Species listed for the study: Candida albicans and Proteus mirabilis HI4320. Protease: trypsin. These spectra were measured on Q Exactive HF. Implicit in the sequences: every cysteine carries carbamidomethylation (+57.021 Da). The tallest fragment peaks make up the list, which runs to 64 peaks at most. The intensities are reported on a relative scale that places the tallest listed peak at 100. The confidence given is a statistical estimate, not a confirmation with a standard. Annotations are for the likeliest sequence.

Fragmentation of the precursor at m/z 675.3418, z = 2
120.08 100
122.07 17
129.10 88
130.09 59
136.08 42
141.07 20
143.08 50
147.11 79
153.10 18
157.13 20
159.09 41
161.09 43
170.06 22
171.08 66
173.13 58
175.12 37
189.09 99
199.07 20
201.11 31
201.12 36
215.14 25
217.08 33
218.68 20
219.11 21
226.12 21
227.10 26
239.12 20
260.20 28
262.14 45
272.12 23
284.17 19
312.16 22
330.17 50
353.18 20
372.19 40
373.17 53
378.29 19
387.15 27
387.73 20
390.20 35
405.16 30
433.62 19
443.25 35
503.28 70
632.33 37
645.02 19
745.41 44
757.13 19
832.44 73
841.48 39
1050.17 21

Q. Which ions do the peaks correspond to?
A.
mz,ion
147.11,y1 +K
262.14,y2 +D
390.20,y3 +Q
503.28,y4 +L
632.33,y5 +E
745.41,y6 +L
832.44,y7 +S
189.09,b2 +ST
405.16,b4 +TD
129.10,y1-H2O
130.09,y1-NH3
372.19,y3-H2O
373.17,y3-NH3
171.08,b2-H2O
272.12,b3-H2O
387.15,b4-H2O
161.09,a2
173.13,int(LS-CO)
199.07,int(TD-H2O)
201.12,int(LS)
217.08,int(TD)
312.16,int(TDL-H2O)
330.17,int(TDL)
443.25,int(LSLE)

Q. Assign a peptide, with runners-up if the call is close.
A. STTDLSLELQDK - almost certain, 99%

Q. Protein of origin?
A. Thioesterase superfamilyl protein (PMI1691, B4EYY8, Proteus mirabilis), residues 2 to 13.

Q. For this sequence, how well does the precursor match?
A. Theoretical m/z = 675.3434, thus error = -2.3 ppm.